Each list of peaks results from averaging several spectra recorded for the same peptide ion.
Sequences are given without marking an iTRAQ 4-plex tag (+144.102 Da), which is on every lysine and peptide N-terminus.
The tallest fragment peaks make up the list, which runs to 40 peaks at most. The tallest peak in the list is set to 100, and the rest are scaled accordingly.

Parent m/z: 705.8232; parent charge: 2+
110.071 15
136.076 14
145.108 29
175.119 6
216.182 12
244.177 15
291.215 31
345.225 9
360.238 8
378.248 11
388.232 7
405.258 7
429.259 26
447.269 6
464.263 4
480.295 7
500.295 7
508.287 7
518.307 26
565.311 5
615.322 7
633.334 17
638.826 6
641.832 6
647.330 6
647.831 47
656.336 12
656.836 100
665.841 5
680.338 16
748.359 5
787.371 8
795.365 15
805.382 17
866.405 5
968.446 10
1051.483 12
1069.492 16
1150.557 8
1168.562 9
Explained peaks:
| m/z | ion |
|---|---|
| 136.076 | imm. Y |
| 145.108 | tag ion |
| 216.182 | a1+ |
| 244.177 | b1+ |
| 291.215 | y1+ |
| 345.225 | b2+ |
| 360.238 | y2-H2O+ |
| 378.248 | y2+ |
| 447.269 | y3-H3PO4+ |
| 480.295 | a3+ |
| 508.287 | b3+ |
| 518.307 | y4-H3PO4+ |
| 565.311 | b4+ |
| 633.334 | y5-H3PO4+ |
| 656.836 | parent-H3PO4++ |
| 680.338 | b5+ |
| 748.359 | y6-H3PO4+ |
| 795.365 | b6+ |
| 805.382 | y7-H3PO4+ |
| 866.405 | b7+ |
| 968.446 | y8-H3PO4+ |
| 1069.492 | y9-H3PO4+ |
Possible identities:
1) VTYGDDAS[Phospho]SK | moderate
2) VTYGDDASS[Phospho]K | very weak
Positional isomers that this scan does not fully resolve.

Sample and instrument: organism=Plasmodium falciparum. Peptide fragmentation: HCD.